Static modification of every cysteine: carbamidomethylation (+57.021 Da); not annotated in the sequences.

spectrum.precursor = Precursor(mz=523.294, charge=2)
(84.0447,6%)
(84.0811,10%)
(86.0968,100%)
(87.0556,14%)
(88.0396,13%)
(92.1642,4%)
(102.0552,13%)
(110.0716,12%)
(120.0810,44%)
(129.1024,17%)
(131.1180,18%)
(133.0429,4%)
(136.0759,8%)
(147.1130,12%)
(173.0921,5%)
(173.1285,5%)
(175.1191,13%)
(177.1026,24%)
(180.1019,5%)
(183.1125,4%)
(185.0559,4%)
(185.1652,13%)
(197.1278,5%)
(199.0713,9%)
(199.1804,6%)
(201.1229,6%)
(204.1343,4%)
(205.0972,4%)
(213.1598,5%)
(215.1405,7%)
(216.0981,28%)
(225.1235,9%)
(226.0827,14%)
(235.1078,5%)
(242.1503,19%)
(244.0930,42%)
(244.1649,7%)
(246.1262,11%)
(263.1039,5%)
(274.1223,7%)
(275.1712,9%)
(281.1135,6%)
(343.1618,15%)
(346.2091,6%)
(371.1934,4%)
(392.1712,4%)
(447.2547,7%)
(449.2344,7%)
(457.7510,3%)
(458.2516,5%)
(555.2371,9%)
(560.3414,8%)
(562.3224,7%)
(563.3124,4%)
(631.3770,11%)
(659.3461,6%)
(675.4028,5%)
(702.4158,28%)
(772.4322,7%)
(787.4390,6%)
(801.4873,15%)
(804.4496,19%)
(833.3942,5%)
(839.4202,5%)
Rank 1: NEVAALTAAGK selected as M+1 (prob. 90%)
Molecular formula: C44H77N13O16 | Theoretical neutral mass: 1043.5611 Da | Share of listed intensity explained: 51% | Bond coverage: 9 of 10 | Observed mass: 1044.573 Da (M+1 peak) | Order taken from the database: N1-E2
Marked peaks:
(84.0447,6%) E-H2O immonium
(84.0811,10%) K-NH3 immonium
(86.0968,100%) L/I immonium
(87.0556,14%) a1
(88.0396,13%) ?
(92.1642,4%) ?
(102.0552,13%) E immonium
(110.0716,12%) ?
(120.0810,44%) ?
(129.1024,17%) y1-H2O
(131.1180,18%) ?
(133.0429,4%) ?
(136.0759,8%) ?
(147.1130,12%) y1
(173.0921,5%) internal TA
(173.1285,5%) ?
(175.1191,13%) ?
(177.1026,24%) ?
(180.1019,5%) ?
(183.1125,4%) ?
(185.0559,4%) ?
(185.1652,13%) ?
(197.1278,5%) internal LT-H2O
(199.0713,9%) ?
(199.1804,6%) ?
(201.1229,6%) ?
(204.1343,4%) y2
(205.0972,4%) ?
(213.1598,5%) ?
(215.1405,7%) internal LT
(216.0981,28%) a2
(225.1235,9%) ?
(226.0827,14%) b2-H2O
(235.1078,5%) ?
(242.1503,19%) ?
(244.0930,42%) b2
(244.1649,7%) ?
(246.1262,11%) ?
(263.1039,5%) ?
(274.1223,7%) ?
(275.1712,9%) y3
(281.1135,6%) ?
(343.1618,15%) b3
(346.2091,6%) y4
(371.1934,4%) ?
(392.1712,4%) ?
(447.2547,7%) y5
(449.2344,7%) ?
(457.7510,3%) ?
(458.2516,5%) ?
(555.2371,9%) ?
(560.3414,8%) y6
(562.3224,7%) ?
(563.3124,4%) ?
(631.3770,11%) y7
(659.3461,6%) ?
(675.4028,5%) ?
(702.4158,28%) y8
(772.4322,7%) ?
(787.4390,6%) ?
(801.4873,15%) y9
(804.4496,19%) ?
(833.3942,5%) ?
(839.4202,5%) ?
Probably mixed in: LQEILTNSK [z=2] - b2 242.15, b3 371.19, y4 449.23, y5 562.32, y6 675.40, y7 804.45

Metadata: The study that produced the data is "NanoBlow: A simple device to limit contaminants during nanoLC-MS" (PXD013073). The sample was obtained from Mus musculus. The sample: material: brain tryptic digest; dose: 100 ng peptide injected. Digestion: trypsin. The mass spectrometer used was Q Exactive, with HCD as the fragmentation method.